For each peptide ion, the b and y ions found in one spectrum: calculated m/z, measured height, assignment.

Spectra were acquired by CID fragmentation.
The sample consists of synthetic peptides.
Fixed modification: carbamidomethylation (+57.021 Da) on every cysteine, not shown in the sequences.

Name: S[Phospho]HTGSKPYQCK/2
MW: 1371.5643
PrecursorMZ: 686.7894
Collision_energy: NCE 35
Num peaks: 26
305.065 25 b2
307.143 15 y2
348.163 2 y5 2+
388.160 1 b7 2+
406.112 11 b3
412.210 1 y6 2+
435.202 8 y3
463.134 4 b4
469.692 4 b8 2+
484.237 4 y8 2+
533.721 3 b9 2+
534.761 5 y9 2+
550.166 6 b5
598.265 16 y4
603.290 99 y10 2+
613.737 33 b10 2+
678.261 100 b6
695.318 59 y5
775.313 2 b7
823.413 12 y6
910.445 11 y7
938.377 4 b8
967.467 45 y8
1066.435 9 b9
1068.514 31 y9
1226.466 4 b10

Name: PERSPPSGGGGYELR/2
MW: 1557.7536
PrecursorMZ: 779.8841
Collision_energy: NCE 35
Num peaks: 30
227.103 2 b2
288.203 48 y2
383.204 18 b3
417.246 2 y3
470.236 19 b4
490.233 2 b11 2+
496.743 3 y10 2+
545.270 13 y11 2+
567.289 2 b5
571.765 5 b12 2+
580.309 2 y4
636.286 7 b13 2+
637.330 4 y5
664.341 2 b6
666.836 100 y13 2+
692.828 4 b14 2+
694.352 5 y6
731.358 7 y14 2+
751.373 9 y7
808.395 9 y8
865.416 3 b9
895.427 6 y9
922.438 4 b10
979.459 4 b11
992.480 15 y10
1089.532 89 y11
1142.522 5 b12
1176.564 44 y12
1271.565 73 b13
1384.649 14 b14

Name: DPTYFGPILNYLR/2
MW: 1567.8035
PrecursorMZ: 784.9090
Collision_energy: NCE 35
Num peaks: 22
288.203 2 y2
314.135 5 b3
444.769 1 y7 2+
451.266 4 y3
477.198 9 b4
546.814 4 y9 2+
565.309 9 y4
624.266 37 b5
628.345 4 y10 2+
678.393 14 y5
681.288 22 b6
727.396 4 y12 2+
888.530 39 y7
891.425 6 b8
945.552 84 y8
1004.509 6 b9
1092.620 100 y9
1118.552 2 b10
1255.683 12 y10
1281.615 2 b11
1356.731 3 y11
1394.699 2 b12